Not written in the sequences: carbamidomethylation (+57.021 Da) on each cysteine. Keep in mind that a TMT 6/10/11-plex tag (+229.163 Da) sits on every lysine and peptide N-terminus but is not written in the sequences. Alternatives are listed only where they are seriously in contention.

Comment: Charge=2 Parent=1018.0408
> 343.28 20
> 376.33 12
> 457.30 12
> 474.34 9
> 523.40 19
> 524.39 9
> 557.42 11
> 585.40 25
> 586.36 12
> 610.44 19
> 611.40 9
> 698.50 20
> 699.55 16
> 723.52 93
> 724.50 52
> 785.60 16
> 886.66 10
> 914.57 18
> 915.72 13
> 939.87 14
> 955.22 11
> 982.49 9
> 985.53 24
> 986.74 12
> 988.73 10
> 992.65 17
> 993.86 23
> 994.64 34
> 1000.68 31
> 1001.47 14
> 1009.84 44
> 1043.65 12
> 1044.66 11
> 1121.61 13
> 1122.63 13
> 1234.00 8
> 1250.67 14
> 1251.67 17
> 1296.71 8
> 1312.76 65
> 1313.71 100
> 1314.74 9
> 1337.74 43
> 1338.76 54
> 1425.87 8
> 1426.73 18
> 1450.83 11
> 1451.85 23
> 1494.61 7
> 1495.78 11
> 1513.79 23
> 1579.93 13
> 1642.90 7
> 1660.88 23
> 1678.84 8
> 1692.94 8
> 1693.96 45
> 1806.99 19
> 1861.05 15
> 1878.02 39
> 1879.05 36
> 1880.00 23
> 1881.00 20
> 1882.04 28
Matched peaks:
- b1, 343.28
- y1, 376.33
- b2, 457.30
- y2, 523.40
- y2 M+1, 524.39
- a3, 557.42
- b3, 585.40
- b3 M+1, 586.36
- y3, 610.44
- y3 M+1, 611.40
- b4, 698.50
- y4, 723.52
- y4 M+1, 724.50
- b5, 785.60
- a6, 886.66
- b6, 914.57
- b6 M+1, 915.72
- y7, 992.65
- b7, 1043.65
- y8, 1121.61
- b8-H2O, 1122.63
- y9, 1250.67
- b10, 1312.76
- y10, 1337.74
- b11, 1425.87
- y11, 1450.83
- b12-H2O, 1494.61
- b12-NH3, 1495.78
- b13-NH3, 1642.90
- y13, 1692.94
ID: INQLSEEN[Ammonia-loss]GDLSFK
ID confidence: 70%

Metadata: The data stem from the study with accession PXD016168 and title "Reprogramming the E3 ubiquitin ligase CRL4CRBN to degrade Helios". Taxonomy: Homo sapiens. Experimental condition: run type: fraction series; strain: Jurkat; material: cells; health: T-cell acute lymphoblastic leukemia cell line; time: 4 hours; tmt channels: vehicle (DMSO) x3, ALV1 1 µM, ALV2 1 µM; fraction: 16. The peptides result from digestion with trypsin. Peptides were fragmented with CID and the spectra were recorded on Orbitrap Fusion Lumos. Fragment m/z values are accurate only to about 0.5.